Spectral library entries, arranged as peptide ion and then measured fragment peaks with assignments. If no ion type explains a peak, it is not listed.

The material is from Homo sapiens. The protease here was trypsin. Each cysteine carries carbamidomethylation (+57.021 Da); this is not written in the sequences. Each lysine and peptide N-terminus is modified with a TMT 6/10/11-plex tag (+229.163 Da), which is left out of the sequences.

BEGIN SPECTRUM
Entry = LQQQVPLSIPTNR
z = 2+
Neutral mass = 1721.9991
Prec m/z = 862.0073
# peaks
175.12	23 (y1)
211.14	10 (int. PL)
230.17	100 (intact tag)
315.26	22 (a1)
343.25	60 (b1)
471.31	23 (b2)
487.26	37 (y4)
599.38	15 (b3)
727.43	63 (b4)
826.50	21 (b5)
897.52	36 (y8)
1124.66	18 (y10)
END SPECTRUM
Confidence: very high

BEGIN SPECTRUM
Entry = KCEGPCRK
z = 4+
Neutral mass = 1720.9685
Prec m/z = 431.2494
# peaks
102.06	3 (E immonium)
112.09	4 (R-17 immonium)
133.04	4 (C(cam) immonium)
230.17	100 (intact tag)
294.22	4 (b1^2+)
374.23	12 (b2^2+)
376.28	20 (y1)
386.72	4 (y4-17^2+)
438.75	18 (b3^2+)
515.35	8 (y2-17)
568.28	5 (y7^2+)
595.81	5 (b6^2+)
675.38	9 (y3-17)
846.48	19 (y5)
933.52	34 (b4)
END SPECTRUM
Confidence: very high

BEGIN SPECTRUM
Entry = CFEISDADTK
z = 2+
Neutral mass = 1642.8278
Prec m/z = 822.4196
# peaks
230.17	100 (intact tag)
277.12	4 (int. FE)
362.21	23 (a1)
376.27	37 (y1)
390.20	45 (b1)
477.32	85 (y2)
509.27	8 (a2)
537.27	20 (b2)
592.35	7 (y3)
638.31	21 (a3)
663.39	27 (y4)
666.31	72 (b3)
778.41	6 (y5)
779.39	19 (b4)
865.45	22 (y6)
866.42	5 (b5)
978.52	6 (y7)
981.46	31 (b6)
1052.51	4 (b7)
1167.53	22 (b8)
1254.64	7 (y9)
1268.59	4 (b9)
END SPECTRUM
Confidence: very high

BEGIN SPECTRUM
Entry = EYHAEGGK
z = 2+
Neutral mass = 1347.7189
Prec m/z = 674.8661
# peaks
110.07	20 (H immonium)
209.10	7 (int. HA)
230.17	100 (intact tag)
301.13	20 (int. YH)
331.22	39 (a1)
359.21	81 (b1)
376.28	20 (y1)
433.30	17 (y2)
490.32	51 (y3)
494.28	22 (a2)
522.28	51 (b2)
601.35	4 (y4-18)
619.36	55 (y4)
631.34	28 (a3)
659.33	64 (b3)
690.40	60 (y5)
702.38	5 (a4)
730.37	25 (b4)
827.45	30 (y6)
859.42	28 (b5)
916.43	6 (b6)
990.52	26 (y7)
END SPECTRUM
Confidence: very high

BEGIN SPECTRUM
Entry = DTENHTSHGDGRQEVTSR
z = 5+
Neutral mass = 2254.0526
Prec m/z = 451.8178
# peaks
102.06	13 (E immonium)
110.07	100 (H immonium)
112.09	5 (R-17 immonium)
158.09	6 (y1-17)
175.12	16 (y1)
189.09	2 (int. TS)
197.10	5 (int. SH-28)
225.10	3 (int. SH)
230.17	6 (intact tag)
245.13	5 (y2-17)
252.11	4 (int. NH)
262.15	7 (y2)
345.20	20 (b1)
363.20	20 (y3)
405.19	3 (b5-17^2+)
414.54	3 (y11^3+)
418.25	9 (a2)
428.23	4 (b2-18)
446.24	15 (b2)
462.27	9 (y4)
471.23	3 (int. GRQE)
547.29	6 (a3)
575.29	12 (b3)
591.31	5 (y5)
661.33	3 (a4)
689.33	15 (b4)
719.37	5 (y6)
932.49	23 (y8)
1047.52	3 (y9)
1104.54	11 (y10)
1328.63	4 (y12)
END SPECTRUM
Confidence: very high